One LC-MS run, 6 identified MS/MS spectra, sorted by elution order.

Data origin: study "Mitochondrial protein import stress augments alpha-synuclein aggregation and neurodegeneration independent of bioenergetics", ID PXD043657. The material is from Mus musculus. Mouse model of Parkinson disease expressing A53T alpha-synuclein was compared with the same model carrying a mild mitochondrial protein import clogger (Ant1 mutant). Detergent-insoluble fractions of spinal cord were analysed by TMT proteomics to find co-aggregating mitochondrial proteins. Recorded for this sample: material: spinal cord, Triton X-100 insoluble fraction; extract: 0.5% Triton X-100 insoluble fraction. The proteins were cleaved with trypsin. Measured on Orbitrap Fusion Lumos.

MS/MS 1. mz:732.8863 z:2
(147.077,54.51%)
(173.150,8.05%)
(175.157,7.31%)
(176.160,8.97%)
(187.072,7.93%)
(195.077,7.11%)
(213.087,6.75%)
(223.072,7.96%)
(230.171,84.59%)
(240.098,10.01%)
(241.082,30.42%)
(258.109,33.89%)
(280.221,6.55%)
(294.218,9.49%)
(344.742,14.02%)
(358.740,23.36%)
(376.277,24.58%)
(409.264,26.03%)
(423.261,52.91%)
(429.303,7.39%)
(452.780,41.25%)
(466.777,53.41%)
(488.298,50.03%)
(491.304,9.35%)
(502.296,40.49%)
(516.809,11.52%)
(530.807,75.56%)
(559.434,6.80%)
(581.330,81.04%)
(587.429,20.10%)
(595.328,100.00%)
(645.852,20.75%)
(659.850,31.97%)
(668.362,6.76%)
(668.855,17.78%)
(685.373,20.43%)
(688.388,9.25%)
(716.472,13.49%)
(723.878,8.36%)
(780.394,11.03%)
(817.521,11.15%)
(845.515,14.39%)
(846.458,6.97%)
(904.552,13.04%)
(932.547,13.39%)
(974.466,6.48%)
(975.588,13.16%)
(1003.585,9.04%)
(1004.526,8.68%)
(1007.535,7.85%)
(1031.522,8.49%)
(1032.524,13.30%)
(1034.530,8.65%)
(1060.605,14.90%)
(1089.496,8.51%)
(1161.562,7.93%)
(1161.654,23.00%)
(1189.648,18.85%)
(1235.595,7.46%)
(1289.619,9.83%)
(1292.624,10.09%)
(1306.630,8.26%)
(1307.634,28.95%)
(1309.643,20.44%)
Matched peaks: 147.077: y1, 230.171: cleaved tag, 258.109: y2-H2O, 466.777: b4^2, 502.296: b5^2, 530.807: b6^2, 559.434: a1, 587.429: b1, 595.328: b7^2, 659.850: b8^2, 716.472: b2, 723.878: precursor-H2O^2, 817.521: a3, 845.515: b3, 904.552: a4, 932.547: b4, 975.588: a5, 1003.585: b5, 1060.605: b6, 1161.654: a7, 1189.648: b7
Peptide candidates:
1) (tmt)-K(tmt)EESAGEEQ [secure, 99%]
PTMs: a TMT 6/10/11-plex tag on the N-terminus and a TMT 6/10/11-plex tag on K1
Calculated monoisotopic mass: 1463.7509 Da
Share of listed intensity explained: 48%
Bonds covered: 8 of 8
Organism: Mus musculus
Observed mass: 1463.758 Da

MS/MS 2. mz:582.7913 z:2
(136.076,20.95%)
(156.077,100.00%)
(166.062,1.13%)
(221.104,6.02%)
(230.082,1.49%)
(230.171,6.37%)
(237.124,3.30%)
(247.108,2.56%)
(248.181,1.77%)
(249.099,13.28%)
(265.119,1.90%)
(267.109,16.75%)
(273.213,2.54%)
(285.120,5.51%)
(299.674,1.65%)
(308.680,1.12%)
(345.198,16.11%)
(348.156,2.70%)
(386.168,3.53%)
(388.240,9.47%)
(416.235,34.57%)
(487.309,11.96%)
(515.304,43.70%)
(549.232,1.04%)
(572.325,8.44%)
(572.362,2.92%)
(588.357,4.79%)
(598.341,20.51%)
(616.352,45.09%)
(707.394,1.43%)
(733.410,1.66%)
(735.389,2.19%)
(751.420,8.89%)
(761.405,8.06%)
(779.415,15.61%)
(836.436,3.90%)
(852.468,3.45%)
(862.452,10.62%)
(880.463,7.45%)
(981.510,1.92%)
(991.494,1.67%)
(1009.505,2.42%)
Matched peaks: 136.076: immonium Y, 156.077: y1, 230.171: cleaved tag, 237.124: internal TY-CO, 247.108: internal TY-H2O, 265.119: internal TY, 267.109: y2-H2O, 285.120: y2, 345.198: b1, 386.168: y3, 388.240: a2, 416.235: b2, 487.309: a3, 515.304: b3, 549.232: y4, 588.357: a4, 598.341: b4-H2O, 616.352: b4, 751.420: a5, 761.405: b5-H2O, 779.415: b5, 852.468: a6, 862.452: b6-H2O, 880.463: b6, 981.510: a7, 991.494: b7-H2O, 1009.505: b7
Peptide candidates:
1) (tmt)-DAVTYTEH [secure, 99%]
PTMs: a TMT 6/10/11-plex tag on the N-terminus
Calculated monoisotopic mass: 1163.5662 Da
Share of listed intensity explained: 89%
Bonds covered: 7 of 7
Observed mass: 1163.568 Da

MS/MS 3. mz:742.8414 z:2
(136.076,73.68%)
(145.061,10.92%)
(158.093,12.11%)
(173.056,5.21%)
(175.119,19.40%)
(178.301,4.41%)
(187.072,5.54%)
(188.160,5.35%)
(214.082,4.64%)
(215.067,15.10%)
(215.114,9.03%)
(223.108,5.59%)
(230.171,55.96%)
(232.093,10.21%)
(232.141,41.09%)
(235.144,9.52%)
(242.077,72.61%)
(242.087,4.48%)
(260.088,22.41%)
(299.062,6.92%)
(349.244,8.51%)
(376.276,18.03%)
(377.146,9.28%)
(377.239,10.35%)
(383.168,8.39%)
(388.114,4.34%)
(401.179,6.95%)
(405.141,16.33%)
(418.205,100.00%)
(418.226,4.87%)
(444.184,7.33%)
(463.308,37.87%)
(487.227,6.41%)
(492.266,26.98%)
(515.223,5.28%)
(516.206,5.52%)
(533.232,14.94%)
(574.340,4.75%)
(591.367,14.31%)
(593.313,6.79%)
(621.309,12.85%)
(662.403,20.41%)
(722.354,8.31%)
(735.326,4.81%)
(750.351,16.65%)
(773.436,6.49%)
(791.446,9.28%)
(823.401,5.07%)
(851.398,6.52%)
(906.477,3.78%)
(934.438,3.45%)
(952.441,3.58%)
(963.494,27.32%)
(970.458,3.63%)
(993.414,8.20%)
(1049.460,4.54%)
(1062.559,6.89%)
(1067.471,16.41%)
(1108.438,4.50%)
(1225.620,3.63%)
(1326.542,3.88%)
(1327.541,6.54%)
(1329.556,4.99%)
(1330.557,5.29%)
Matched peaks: 158.093: y1-NH3, 175.119: y1, 215.114: y2-NH3, 230.171: cleaved tag, 232.141: y2, 349.244: a1, 377.239: b1, 401.179: y4-NH3, 418.205: y4, 492.266: b2, 515.223: y5-H2O, 516.206: y5-NH3, 533.232: y5, 593.313: a3, 621.309: b3, 722.354: a4, 735.326: y7, 750.351: b4, 823.401: a5, 851.398: b5, 934.438: b6-H2O, 952.441: b6, 993.414: y9, 1049.460: b7-H2O, 1067.471: b7, 1108.438: y10
Peptide candidates:
1) (tmt)-FDEETTN(deam)GEGR [secure, 99%]
PTMs: a TMT 6/10/11-plex tag on the N-terminus and deamidation on N7
Calculated monoisotopic mass: 1483.6630 Da
Share of listed intensity explained: 46%
Bonds covered: 9 of 10
Organism: Mus musculus
Observed mass: 1483.668 Da

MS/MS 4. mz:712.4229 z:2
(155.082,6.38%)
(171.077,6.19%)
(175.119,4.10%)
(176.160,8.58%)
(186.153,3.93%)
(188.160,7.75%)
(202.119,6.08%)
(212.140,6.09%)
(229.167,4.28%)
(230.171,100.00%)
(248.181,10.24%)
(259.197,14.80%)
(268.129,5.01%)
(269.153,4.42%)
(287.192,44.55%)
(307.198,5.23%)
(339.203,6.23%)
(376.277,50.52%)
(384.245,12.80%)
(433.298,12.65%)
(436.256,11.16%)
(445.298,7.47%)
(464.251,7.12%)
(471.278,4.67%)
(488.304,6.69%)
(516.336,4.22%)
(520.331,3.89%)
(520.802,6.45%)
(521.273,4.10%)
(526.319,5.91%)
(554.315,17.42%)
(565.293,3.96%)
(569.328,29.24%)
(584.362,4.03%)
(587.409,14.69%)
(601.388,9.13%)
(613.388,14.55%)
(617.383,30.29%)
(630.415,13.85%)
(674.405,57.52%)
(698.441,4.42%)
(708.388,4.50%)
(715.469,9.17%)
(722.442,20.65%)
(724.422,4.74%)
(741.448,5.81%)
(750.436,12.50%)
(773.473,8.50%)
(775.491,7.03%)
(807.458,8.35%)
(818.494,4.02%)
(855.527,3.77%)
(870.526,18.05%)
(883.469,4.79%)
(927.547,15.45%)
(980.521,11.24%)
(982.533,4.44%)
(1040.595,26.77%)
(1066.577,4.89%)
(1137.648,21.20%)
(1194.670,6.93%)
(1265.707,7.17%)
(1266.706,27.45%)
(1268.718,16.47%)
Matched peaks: 155.082: internal GP, 171.077: internal P(ox)G, 230.171: cleaved tag, 259.197: a1, 268.129: internal PP(ox)G, 287.192: b1, 376.277: y1, 384.245: b2, 433.298: y2, 464.251: internal PP(ox)GPV, 520.331: y3, 520.802: y9^2, 521.273: internal PP(ox)GPVG, 526.319: a4, 554.315: b4, 569.328: y10^2, 617.383: y4, 674.405: y5, 722.442: a6, 750.436: b6, 773.473: y6, 807.458: b7, 870.526: y7, 927.547: y8, 1040.595: y9, 1137.648: y10
Peptide candidates:
1) (tmt)-GPP(ox)GPVGPSGK(tmt) [probable, 90%]
PTMs: a TMT 6/10/11-plex tag on the N-terminus, oxidation on P3 and a TMT 6/10/11-plex tag on K11
Calculated monoisotopic mass: 1422.8237 Da
Share of listed intensity explained: 65%
Bonds covered: 10 of 10
Observed mass: 1422.831 Da

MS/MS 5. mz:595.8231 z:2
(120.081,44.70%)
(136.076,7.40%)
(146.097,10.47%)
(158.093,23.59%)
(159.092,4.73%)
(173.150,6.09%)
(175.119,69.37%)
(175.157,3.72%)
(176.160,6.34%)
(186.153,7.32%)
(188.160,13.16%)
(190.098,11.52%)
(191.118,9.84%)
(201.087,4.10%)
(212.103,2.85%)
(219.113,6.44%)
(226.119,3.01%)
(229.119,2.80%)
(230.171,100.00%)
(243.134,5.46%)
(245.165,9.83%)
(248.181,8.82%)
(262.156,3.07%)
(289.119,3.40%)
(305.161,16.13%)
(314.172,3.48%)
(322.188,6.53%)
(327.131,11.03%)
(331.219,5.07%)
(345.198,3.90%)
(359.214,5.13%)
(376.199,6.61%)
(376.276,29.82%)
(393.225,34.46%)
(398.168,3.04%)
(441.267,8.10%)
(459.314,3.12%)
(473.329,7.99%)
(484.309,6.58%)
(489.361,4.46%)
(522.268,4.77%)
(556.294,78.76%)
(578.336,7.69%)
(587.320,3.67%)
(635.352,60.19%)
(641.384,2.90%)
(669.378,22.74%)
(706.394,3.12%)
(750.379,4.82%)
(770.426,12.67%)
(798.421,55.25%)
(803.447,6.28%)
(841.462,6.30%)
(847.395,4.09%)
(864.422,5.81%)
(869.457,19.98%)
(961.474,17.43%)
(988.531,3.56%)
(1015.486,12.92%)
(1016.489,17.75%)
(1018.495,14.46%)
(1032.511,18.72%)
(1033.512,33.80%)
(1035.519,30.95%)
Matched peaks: 120.081: immonium F, 158.093: y1-NH3, 175.119: y1, 191.118: internal AF-CO, 201.087: internal EA, 219.113: internal AF, 229.119: internal DL, 230.171: cleaved tag, 243.134: internal LE, 305.161: y2-NH3, 314.172: internal LEA, 322.188: y2, 376.199: y3-NH3, 393.225: y3, 441.267: b2, 522.268: y4, 556.294: b3, 635.352: y5, 641.384: a4, 669.378: b4, 750.379: y6, 770.426: a5, 798.421: b5, 841.462: a6, 847.395: y7-NH3, 864.422: y7, 869.457: b6
Peptide candidates:
1) (tmt)-PNDLEAFR [secure, 99%]
PTMs: a TMT 6/10/11-plex tag on the N-terminus
Calculated monoisotopic mass: 1189.6294 Da
Share of listed intensity explained: 64%
Bonds covered: 7 of 7
Organism: Mus musculus
Observed mass: 1189.632 Da

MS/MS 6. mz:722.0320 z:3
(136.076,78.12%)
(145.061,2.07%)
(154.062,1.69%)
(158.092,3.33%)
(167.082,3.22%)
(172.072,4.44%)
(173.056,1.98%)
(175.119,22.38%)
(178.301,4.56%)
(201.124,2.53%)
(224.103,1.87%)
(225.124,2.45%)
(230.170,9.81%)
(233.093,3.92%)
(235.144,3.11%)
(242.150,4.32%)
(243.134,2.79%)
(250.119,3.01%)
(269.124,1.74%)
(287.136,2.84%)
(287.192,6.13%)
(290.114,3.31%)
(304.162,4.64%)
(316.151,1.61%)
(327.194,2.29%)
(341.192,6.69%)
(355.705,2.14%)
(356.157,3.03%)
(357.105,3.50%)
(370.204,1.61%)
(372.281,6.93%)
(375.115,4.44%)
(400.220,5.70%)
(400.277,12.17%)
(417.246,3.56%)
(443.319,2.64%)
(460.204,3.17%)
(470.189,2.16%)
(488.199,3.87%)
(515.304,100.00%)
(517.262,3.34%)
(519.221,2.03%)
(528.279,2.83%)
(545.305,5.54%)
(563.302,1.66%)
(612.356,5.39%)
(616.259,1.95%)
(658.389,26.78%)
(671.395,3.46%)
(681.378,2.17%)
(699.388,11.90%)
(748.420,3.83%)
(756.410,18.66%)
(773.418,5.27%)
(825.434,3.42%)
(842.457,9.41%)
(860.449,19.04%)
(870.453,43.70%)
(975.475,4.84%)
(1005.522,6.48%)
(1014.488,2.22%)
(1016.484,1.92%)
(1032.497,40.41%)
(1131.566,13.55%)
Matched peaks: 136.076: immonium Y, 145.061: internal SG, 158.092: y1-NH3, 172.072: internal GN, 173.056: internal GD, 175.119: y1, 225.124: internal LE-H2O, 230.170: cleaved tag, 242.150: internal LQ, 243.134: internal LE, 287.136: y2-NH3, 287.192: b1, 304.162: y2, 316.151: internal SDL, 356.157: internal PSGN, 372.281: a2, 375.115: internal GDSD, 400.220: y3-NH3, 400.277: b2, 417.246: y3, 515.304: b3, 519.221: internal PSGNY, 528.279: y4-NH3, 545.305: y4, 612.356: b4, 658.389: y5, 671.395: a5, 681.378: b5-H2O, 699.388: b5, 756.410: b6, 773.418: y6, 842.457: a7, 860.449: y7, 870.453: b7, 975.475: y8, 1014.488: y9-H2O, 1016.484: b8-NH3, 1032.497: y9, 1131.566: y10
Peptide candidates:
1) (tmt)-GIDPSGNYVGDSDLQLER [secure, 99%]
PTMs: a TMT 6/10/11-plex tag on the N-terminus
Calculated monoisotopic mass: 2163.0647 Da
Share of listed intensity explained: 87%
Bonds covered: 17 of 17
Organism: Mus musculus
Observed mass: 2163.074 Da